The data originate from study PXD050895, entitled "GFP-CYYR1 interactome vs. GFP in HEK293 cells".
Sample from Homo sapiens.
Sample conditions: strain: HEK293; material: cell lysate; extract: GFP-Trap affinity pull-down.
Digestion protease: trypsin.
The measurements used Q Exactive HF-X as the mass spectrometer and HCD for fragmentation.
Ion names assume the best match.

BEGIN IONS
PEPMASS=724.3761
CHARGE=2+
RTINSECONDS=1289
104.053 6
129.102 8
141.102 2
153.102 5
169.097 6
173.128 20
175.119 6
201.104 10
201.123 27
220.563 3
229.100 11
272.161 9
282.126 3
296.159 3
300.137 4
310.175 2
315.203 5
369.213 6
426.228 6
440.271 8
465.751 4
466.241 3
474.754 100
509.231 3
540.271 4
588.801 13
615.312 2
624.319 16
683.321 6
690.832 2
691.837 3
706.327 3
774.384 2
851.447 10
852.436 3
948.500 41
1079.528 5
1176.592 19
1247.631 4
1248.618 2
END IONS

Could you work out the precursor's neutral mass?
With 1.00728 as the proton mass, (m/z − 1.00728) × 2 = 1446.738 Da.

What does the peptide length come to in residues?
The peptide has 13 residues.

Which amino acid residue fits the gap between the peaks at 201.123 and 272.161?
The gap equals 71.038 and corresponds to alanine (A), which has a residue mass of 71.037.

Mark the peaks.
175.119 → y1 +R
440.271 → y3 +HK
851.447 → y7
426.228 → y7^2+
948.500 → y8 +P
474.754 → y8^2+
540.271 → y9^2+ +M
1176.592 → y10 +P
588.801 → y10^2+
1247.631 → y11 +A
624.319 → y11^2+
201.123 → b2 +TV
272.161 → b3 +A
369.213 → b4 +P
465.751 → y8-H2O^2+
466.241 → y8-NH3^2+
615.312 → y11-H2O^2+
173.128 → a2
141.102 → internal-AP-CO
169.097 → internal-AP
201.104 → internal-PM-CO
229.100 → internal-PM
300.137 → internal-APM
509.231 → internal-PPAQD
104.053 → imm M

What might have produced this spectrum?
TVAPMPPAQDHKR - 0.99

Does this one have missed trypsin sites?
Missed cleavage count: 1; located after K12.

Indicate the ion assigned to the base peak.
At m/z 474.754 the ion is y8^2+, which denotes the last 8 residues (PPAQDHKR), charge 2+.